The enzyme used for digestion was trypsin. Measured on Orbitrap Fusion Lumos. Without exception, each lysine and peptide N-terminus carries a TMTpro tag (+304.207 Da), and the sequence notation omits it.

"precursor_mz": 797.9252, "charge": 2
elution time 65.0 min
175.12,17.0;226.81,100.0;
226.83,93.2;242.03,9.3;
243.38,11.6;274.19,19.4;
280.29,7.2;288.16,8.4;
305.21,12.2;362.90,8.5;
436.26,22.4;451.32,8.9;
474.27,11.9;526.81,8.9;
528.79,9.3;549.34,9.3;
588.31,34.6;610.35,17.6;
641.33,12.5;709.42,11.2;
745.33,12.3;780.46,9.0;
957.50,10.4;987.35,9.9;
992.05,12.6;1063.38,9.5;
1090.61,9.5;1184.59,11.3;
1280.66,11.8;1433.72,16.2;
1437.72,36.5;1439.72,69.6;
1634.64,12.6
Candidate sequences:
#1 MLTIEDNAEVR	99%
Formula: C61[13C]7H116N16[15N]2O23S
Monoisotopic mass: 1593.8357 Da
Mass error: +0.1 ppm
Intensity explained: 19%
Residues the ladder does not order: T3-D6, A8-E9
Assigned peaks:
175.12 y1
274.19 y2
305.21 intact tag
436.26 b1
474.27 y4
549.34 b2
588.31 y5